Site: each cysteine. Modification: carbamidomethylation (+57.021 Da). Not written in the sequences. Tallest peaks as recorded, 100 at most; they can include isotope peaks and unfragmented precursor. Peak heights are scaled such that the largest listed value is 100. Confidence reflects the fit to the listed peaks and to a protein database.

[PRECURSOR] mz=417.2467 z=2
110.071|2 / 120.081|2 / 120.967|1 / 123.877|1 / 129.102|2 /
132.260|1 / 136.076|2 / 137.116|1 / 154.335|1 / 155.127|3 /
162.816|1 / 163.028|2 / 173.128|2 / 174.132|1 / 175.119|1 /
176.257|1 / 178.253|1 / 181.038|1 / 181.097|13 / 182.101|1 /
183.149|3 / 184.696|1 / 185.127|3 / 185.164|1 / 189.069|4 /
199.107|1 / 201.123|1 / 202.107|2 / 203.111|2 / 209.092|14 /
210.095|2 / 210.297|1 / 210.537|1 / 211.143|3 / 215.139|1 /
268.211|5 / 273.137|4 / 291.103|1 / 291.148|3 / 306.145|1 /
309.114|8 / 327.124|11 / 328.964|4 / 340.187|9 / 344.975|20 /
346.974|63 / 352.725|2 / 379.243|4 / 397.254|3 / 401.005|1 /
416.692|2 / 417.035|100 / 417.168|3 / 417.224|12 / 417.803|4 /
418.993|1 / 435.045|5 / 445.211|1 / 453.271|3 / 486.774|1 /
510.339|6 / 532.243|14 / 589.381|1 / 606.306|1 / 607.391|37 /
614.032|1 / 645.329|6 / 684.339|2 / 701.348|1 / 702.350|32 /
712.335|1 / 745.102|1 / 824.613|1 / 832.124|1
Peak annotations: 155.127 -> y(1), 268.211 -> y(2), 397.254 -> y(3), 510.339 -> y(4), 607.391 -> y(5), 352.725 -> y(6)++, 137.116 -> y(1)-H2O, 379.243 -> y(3)-H2O, 589.381 -> y(5)-H2O, 209.092 -> b(2)-H2O, 306.145 -> b(3)-H2O, 199.107 -> a(2), 340.187 -> PLE internal, 453.271 -> PLEL internal, 210.095 -> b(2)-H2O isotope
Match: EPPLELK(+8) [almost certain]
PTMs: a heavy SILAC label on K7 | Chemical formula: C32[13C]6H64N6[15N]2O12 | Mass error: +0.3 ppm | Intensity explained: 21% | Bonds covered: 6 of 6 | Protein match: Actin-related protein 2/3 complex subunit 2 (ARPC2, O15144) | Position in protein: 204-210 | Measured neutral mass: 832.479 Da

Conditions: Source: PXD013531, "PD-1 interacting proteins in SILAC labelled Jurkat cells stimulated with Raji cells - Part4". The sample material stems from Homo sapiens. The study identifies proteins that interact with PD-1 in Jurkat T cells expressing Twin-Strep-tagged PD-1 after contact with SILAC heavy-labelled Raji B cells, expressing or lacking PD-L1, that present the superantigen SEE. Cells were analysed before stimulation and after 2 min of stimulation, in three independent replicates. The sample: strain: Jurkat T cells with heavy-labelled Raji B cells; material: PD-1-OST affinity-purified complexes from cell lysate; extract: Strep-Tactin affinity purification. Peptides were produced with trypsin as the protease. The measurements were made on Orbitrap Fusion Lumos. Where isotope peaks gave a fragment's charge, it was converted to its singly charged m/z.